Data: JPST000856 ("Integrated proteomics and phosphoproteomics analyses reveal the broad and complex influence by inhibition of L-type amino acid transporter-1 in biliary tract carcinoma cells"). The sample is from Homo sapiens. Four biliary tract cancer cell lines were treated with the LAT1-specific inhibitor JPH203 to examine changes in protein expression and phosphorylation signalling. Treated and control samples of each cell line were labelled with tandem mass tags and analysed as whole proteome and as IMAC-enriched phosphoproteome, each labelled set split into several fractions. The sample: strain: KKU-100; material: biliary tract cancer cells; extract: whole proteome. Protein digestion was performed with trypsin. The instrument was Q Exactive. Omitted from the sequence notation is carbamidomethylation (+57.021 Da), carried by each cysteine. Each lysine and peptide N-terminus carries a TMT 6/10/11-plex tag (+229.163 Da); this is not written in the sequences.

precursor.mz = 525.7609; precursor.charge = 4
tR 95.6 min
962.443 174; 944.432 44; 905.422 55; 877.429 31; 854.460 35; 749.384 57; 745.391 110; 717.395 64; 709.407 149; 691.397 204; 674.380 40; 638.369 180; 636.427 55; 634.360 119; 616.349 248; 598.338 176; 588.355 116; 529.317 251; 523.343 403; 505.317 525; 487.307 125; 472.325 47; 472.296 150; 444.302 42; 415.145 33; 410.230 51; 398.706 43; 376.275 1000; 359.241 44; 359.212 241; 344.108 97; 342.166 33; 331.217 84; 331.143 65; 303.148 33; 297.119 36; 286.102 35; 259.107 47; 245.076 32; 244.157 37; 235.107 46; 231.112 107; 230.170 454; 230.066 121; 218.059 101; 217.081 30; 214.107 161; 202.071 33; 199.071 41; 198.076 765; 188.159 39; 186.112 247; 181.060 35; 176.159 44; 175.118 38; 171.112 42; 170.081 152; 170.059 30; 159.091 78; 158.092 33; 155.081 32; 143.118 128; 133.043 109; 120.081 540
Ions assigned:
y1 376.275
y2 505.317
y3 634.360
y4 749.384
b1 359.212
b2 472.296
b3 529.317
b4 616.349
b5 745.391
b6 905.422
b7 962.443
y2-H2O 487.307
y2-H2O(2+) 244.157
b4-H2O 598.338
b7-H2O 944.432
a1 331.217
a2 444.302
a4 588.355
a5 717.395
a6 877.429
internal-LG-CO 143.118
internal-LG 171.112
internal-SE-H2O 199.071
internal-SE 217.081
internal-CG 218.059
internal-DE 245.076
internal-CGI 331.143
F immonium 120.081
C(cam) immonium 133.043
tag ion 230.170
Match: ELGSECGIEFDEEK 0.99
PTMs: only the fixed ones | Formula: C84[13C]8H144N18[15N]2O33S | Calculated mass: 2099.0134 Da | Precursor mass error: +0.5 ppm | Intensity explained: 60% | Observed mass: 2099.014 Da | Stretches of unproven order: I8-F10